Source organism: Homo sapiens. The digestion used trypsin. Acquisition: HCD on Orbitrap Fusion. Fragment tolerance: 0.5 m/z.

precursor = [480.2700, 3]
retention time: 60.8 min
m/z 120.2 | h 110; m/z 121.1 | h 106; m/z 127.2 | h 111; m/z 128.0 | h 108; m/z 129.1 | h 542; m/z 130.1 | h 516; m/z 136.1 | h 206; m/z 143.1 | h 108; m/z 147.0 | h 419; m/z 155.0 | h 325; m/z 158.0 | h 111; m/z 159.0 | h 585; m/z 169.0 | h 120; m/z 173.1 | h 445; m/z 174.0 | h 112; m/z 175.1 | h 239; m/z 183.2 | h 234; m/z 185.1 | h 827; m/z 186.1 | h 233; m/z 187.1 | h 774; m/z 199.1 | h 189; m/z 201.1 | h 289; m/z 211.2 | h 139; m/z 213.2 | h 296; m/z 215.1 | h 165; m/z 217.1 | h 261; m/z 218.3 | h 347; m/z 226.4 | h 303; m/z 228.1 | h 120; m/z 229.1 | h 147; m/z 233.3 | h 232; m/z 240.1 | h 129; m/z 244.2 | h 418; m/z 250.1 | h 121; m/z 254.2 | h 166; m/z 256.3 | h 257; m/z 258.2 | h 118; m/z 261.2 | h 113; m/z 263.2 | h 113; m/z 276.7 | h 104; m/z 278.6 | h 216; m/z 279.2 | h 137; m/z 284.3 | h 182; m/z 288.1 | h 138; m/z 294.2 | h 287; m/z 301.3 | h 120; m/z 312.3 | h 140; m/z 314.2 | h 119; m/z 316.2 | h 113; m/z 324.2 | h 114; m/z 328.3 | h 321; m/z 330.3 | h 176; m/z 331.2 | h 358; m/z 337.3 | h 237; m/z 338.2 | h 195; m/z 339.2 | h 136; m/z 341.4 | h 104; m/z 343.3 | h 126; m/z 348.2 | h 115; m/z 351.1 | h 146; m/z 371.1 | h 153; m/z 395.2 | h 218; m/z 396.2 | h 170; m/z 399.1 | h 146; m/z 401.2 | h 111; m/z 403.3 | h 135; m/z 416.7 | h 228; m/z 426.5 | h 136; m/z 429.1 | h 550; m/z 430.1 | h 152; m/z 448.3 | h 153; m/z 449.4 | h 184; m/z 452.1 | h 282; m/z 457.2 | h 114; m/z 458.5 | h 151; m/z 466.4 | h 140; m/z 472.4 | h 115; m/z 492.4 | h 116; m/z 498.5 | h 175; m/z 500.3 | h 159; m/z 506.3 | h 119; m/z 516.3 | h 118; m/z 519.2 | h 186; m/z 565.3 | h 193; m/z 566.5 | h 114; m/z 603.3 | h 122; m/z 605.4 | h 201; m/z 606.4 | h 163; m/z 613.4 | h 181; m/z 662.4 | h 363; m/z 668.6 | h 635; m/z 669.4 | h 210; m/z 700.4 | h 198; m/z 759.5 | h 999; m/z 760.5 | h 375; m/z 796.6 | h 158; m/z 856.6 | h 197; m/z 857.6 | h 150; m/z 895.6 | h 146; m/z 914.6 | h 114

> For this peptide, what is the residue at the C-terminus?
Lysine (K).

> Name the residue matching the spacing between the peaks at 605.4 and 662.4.
The gap amounts to 57.0; the matching residue is glycine (G) at residue mass 57.0.

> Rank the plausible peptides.
VLDTPGPPGPITFK
Posterior probability: 0.99

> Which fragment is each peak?
120.2 → imm(F)
129.1 → y1-H2O
147.0 → y1
185.1 → a2
213.2 → b2
294.2 → y2
328.3 → b3
395.2 → y3
429.1 → y8²⁺
466.4 → b10²⁺
565.3 → b6-H2O
605.4 → y5
662.4 → y6
759.5 → y7
760.5 → y7 iso1
856.6 → y8

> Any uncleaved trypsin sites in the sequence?
None present.

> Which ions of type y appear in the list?
y1, y2, y3, y5, y6, y7 and y8.

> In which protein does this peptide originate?
Titin (TTN, Q8WZ42), residues 29372 to 29385.